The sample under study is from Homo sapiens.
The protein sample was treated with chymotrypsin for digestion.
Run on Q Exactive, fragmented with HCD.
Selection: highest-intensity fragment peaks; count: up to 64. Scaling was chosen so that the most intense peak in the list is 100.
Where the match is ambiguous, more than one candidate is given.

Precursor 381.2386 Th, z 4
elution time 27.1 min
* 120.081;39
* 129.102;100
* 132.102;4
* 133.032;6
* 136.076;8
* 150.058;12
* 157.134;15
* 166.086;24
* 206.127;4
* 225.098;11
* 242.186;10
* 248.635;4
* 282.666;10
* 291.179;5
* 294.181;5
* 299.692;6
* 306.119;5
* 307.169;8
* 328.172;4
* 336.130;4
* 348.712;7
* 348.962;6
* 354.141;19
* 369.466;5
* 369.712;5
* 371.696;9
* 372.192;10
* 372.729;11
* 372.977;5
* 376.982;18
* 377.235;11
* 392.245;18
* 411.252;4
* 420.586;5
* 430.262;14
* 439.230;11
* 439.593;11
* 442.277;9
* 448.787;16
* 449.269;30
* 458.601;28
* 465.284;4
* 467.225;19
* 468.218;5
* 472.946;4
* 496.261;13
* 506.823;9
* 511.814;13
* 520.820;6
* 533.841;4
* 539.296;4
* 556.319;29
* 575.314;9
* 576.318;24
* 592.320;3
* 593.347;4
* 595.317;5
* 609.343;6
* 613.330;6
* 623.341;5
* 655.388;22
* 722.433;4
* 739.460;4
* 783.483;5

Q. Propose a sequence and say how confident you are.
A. KRGNGLIKVNGRPL
ID confidence: almost certain
Alternatives: nothing close

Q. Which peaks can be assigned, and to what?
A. y1 (132.102); y4 (442.277); y5 (556.319); y6 (655.388); y7 (783.483); y7++ (392.245); y8++ (448.787); y10++ (533.841); y13+++ (465.284); b7 (739.460); y5-NH3 (539.296); b5-NH3 (496.261); b5-NH3++ (248.635); b6-NH3 (609.343); b7-NH3 (722.433); parent-NH3++++ (376.982); int(RGN) (328.172); parent-NH3++++ M+1 (377.235)